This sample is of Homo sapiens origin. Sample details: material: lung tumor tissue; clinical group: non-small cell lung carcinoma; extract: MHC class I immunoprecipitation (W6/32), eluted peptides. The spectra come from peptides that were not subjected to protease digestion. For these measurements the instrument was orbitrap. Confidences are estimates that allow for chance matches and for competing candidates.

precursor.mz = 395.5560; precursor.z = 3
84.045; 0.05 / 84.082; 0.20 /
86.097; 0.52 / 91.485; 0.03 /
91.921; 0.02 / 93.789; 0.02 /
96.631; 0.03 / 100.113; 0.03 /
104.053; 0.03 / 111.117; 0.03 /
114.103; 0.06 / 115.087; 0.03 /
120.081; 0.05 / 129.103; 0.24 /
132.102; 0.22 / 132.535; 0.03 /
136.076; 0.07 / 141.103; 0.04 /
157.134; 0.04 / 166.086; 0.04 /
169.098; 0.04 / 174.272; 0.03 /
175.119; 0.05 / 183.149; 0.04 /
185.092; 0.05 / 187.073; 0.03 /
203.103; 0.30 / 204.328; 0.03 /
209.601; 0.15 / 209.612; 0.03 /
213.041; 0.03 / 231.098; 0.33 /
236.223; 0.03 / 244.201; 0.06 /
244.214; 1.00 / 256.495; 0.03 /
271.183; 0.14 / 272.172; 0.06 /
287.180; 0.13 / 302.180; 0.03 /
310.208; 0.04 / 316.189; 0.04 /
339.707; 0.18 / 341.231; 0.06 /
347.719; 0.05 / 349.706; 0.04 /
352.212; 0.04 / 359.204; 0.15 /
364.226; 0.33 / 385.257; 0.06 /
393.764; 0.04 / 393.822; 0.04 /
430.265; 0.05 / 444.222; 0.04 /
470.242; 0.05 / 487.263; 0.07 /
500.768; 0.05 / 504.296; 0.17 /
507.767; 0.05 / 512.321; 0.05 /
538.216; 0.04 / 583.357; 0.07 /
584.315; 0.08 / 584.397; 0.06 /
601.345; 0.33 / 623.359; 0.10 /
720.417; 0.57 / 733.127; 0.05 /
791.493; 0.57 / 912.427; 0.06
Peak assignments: 84.045 (immonium Q-NH3); 86.097 (immonium L/I); 136.076 (immonium Y); 157.134 (a2); 175.119 (y1); 272.172 (y2); 341.231 (b3); 349.706 (b6++); 359.204 (y3); 470.242 (y4-NH3); 487.263 (y4); 500.768 (y8++); 504.296 (b4); 584.315 (y5); 601.345 (b5)
Assignment: ALRYPPQSPR
Match confidence: 99%
Elemental formula: C53H85N17O14
Calculated mass: 1183.6462 Da
Matched intensity: 23%
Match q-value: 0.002
From protein: Aldehyde dehydrogenase family 3 member B1 (ALDH3B1, P43353)
Position in protein: 440-449
Precursor neutral mass: 1183.646 Da
Order not shown by the fragments: A1-L2